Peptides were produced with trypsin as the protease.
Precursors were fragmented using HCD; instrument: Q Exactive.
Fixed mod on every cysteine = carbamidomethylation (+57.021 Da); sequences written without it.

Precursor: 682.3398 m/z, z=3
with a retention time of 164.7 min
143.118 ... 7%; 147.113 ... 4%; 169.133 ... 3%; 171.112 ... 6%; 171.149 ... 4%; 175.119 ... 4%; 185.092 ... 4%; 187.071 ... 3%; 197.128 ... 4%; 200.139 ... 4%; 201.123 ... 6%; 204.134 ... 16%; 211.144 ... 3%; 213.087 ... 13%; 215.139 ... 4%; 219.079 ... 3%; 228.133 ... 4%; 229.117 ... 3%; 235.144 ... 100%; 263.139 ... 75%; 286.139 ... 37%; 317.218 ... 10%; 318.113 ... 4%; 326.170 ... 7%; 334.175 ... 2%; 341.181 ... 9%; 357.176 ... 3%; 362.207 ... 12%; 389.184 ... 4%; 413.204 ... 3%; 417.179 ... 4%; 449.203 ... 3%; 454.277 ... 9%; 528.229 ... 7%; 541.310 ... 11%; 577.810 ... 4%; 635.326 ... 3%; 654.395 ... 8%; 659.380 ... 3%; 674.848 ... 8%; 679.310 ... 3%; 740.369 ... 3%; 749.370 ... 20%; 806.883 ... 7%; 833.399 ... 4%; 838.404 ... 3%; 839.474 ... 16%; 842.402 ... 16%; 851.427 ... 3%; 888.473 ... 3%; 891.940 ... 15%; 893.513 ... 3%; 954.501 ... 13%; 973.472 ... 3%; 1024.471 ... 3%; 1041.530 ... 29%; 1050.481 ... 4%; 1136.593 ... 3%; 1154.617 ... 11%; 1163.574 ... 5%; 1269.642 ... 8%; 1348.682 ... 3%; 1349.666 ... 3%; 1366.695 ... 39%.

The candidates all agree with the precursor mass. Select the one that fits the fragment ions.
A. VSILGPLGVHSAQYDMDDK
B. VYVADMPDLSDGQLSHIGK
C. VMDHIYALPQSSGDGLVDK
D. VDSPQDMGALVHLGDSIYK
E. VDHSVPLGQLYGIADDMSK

Best fit: B
Ion matches (b and y): 2 for A, 22 for B, 2 for C, 2 for D and 3 for E.

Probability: 99%
Fragment matches:
143.118 int. VA-CO
147.113 y1
171.112 int. VA
185.092 int. PD-CO
187.071 int. AD
201.123 int. LS
204.134 y2
213.087 int. PD
229.117 int. DL
235.144 a2
263.139 b2
286.139 int. VAD
317.218 y3
318.113 int. ADM
326.170 int. PDL
334.175 int. YVA
362.207 b3
413.204 int. PDLS
417.179 int. VADM
449.203 int. YVAD
454.277 y4
528.229 int. PDLSD
541.310 y5
577.810 y11++
635.326 y12++
654.395 y6
674.848 y13-H2O++
679.310 b6
740.369 y14-H2O++
749.370 y14++
806.883 y15++
833.399 y16-H2O++
839.474 y8
842.402 y16++
891.940 y17++
954.501 y9
973.472 y18++
1041.530 y10
1154.617 y11
1269.642 y12
1348.682 y13-H2O
1349.666 y13-NH3
1366.695 y13